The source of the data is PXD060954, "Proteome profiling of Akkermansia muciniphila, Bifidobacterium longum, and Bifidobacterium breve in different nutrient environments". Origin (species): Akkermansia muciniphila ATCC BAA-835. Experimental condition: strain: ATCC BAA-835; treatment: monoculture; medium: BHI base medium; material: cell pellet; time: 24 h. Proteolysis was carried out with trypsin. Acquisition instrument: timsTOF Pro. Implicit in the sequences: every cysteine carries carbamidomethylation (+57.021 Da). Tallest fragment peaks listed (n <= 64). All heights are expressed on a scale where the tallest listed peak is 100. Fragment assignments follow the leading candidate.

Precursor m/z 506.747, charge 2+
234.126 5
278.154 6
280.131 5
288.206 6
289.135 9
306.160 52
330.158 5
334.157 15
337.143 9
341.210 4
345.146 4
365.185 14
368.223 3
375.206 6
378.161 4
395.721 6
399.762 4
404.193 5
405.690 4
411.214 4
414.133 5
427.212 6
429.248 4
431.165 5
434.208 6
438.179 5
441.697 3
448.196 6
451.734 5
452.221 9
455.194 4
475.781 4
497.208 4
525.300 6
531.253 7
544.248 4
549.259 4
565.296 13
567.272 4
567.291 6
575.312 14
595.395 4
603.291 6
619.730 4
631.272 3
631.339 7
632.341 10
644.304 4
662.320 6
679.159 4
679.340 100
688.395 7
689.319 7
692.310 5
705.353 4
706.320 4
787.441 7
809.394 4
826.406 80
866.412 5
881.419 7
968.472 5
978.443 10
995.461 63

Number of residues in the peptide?
The peptide is 8 residues long.

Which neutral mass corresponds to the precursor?
By the relation M = (m/z − 1.00728) × 2, M is 1011.479 Da.

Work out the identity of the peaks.
m/z 278.154: y2
m/z 365.185: y3
m/z 452.221: y4
m/z 565.296: y5
m/z 679.340: y6
m/z 826.406: y7
m/z 334.157: b2
m/z 448.196: b3
m/z 434.208: y4-H2O
m/z 662.320: y6-NH3
m/z 809.394: y7-NH3
m/z 431.165: b3-NH3
m/z 544.248: b4-NH3
m/z 306.160: a2

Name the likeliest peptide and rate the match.
WFNLSSMK (99%)